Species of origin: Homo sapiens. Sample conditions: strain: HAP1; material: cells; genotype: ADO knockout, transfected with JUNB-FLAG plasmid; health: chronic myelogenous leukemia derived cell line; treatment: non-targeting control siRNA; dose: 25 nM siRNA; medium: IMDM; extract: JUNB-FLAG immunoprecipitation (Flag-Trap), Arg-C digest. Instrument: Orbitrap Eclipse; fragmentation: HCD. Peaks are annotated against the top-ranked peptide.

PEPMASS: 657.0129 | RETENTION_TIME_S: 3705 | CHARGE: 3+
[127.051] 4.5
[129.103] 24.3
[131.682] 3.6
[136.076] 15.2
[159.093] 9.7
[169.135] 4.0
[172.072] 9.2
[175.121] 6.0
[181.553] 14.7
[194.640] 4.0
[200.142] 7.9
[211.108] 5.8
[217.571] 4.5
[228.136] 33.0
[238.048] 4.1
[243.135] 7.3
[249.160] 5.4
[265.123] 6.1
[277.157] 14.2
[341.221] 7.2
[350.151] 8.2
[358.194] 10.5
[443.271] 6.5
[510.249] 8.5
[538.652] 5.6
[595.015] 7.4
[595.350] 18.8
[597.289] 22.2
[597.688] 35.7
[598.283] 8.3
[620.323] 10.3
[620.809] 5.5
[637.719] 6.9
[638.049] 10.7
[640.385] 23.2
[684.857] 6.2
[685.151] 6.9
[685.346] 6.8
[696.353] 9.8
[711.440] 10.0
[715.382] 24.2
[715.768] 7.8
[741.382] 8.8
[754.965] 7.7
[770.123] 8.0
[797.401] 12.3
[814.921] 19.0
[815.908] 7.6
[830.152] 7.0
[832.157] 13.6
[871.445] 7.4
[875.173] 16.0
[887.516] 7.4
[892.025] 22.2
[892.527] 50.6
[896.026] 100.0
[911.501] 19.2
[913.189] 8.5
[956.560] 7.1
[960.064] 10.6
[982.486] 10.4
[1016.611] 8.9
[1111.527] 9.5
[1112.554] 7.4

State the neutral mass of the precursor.
M = (m/z − 1.00728) × 3 = 1968.017 Da.

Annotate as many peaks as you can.
  175.12 y1+ +R
  510.25 y4+ +GMF
  597.29 y5+ +S
  696.35 y6+ +V
  797.40 y7+ +T
  982.49 y9+ +GQ
  1111.53 y10+ +E
  620.32 y11++ +K
  741.38 y13++ +LE
  814.92 y14++ +F
  871.45 y15++ +L
  228.14 b2+ +LN
  341.22 b3+ +L
  211.11 b2-NH3+
  815.91 b15-NH3++
  200.14 a2+

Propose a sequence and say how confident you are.
#1 LNLFLEKEGQTVSGMFR	0.99

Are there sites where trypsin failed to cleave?
Cleavage did not occur after K7; the total is 1.

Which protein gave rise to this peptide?
Paraneoplastic antigen Ma2 (PNMA2, Q9UL42), residues 106 to 122.

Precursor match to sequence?
Calculated m/z: 657.0119; error: +1.5 ppm.